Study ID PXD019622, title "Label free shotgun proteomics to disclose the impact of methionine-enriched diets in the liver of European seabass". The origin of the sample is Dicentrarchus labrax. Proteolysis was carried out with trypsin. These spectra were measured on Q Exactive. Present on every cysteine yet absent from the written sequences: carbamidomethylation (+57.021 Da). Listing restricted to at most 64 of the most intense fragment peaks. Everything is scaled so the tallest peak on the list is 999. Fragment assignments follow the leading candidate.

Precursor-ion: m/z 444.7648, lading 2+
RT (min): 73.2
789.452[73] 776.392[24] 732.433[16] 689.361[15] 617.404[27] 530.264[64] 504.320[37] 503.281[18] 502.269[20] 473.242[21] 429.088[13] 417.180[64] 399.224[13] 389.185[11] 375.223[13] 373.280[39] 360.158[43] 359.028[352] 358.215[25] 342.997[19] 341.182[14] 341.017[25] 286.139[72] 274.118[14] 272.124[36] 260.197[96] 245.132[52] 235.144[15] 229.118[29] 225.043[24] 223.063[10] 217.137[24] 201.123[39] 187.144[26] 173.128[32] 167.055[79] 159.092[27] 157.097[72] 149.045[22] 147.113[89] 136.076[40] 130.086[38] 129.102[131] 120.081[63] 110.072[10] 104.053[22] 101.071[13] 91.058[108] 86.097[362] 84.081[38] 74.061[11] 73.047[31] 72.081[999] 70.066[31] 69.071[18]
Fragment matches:
147.113 → y1 +K
260.197 → y2 +I
373.280 → y3 +L
504.320 → y4 +M
617.404 → y5 +I
732.433 → y6 +D
789.452 → y7 +G
157.097 → b2 +VG
272.124 → b3 +D
130.086 → y1-NH3
129.102 → a2
217.137 → internal-IM-CO
229.118 → internal-DI
245.132 → internal-IM
286.139 → internal-GDI
358.215 → internal-IML
360.158 → internal-DIM
417.180 → internal-GDIM
473.242 → internal-DIML
72.081 → immonium V
84.081 → immonium K-NH3
86.097 → immonium L/I
104.053 → immonium M
Top candidate: VGDIMLIK, probability 65%; alternatively VGDIMIIK, probability 35%
Probable co-eluting peptide: ISWQDLK, 2+, precursor 445.24. Ions: b2 201.123, y3 375.223, y4 503.281, y5 689.361, y6 776.392